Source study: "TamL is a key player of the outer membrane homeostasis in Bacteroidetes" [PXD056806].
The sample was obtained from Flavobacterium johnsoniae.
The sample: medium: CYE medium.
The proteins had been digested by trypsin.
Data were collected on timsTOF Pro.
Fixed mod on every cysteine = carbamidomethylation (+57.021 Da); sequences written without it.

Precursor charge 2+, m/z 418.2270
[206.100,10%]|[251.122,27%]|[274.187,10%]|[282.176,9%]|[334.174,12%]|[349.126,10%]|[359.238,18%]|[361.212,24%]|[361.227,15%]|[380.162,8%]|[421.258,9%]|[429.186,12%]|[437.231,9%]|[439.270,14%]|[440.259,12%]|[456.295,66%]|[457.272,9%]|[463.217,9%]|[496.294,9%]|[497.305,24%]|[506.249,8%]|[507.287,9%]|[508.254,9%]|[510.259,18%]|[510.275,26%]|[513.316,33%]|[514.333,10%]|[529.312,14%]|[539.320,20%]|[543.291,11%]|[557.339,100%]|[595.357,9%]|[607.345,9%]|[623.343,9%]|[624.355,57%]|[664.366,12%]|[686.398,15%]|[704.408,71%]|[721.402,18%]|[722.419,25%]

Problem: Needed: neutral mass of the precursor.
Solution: A neutral mass of 834.439 Da follows from (m/z − 1.00728) × 2.

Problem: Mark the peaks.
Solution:
- 359.238: y3+ +ALR
- 456.295: y4+ +P
- 557.339: y5+ +T
- 704.408: y6+ +F
- 380.162: b3+ +MFT
- 439.270: y4-NH3+
- 539.320: y5-H2O+
- 686.398: y6-H2O+
- 251.122: a2+

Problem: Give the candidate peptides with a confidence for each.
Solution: MFTPALR (98%)

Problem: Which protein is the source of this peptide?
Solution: Cell shape-determining protein MreB (mreB, A0A1B2TXW2), residues 98 to 104.

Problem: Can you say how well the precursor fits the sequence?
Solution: Calculation gives m/z 418.2284, hence an error of -3.3 ppm.

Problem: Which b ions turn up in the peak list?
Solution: b3.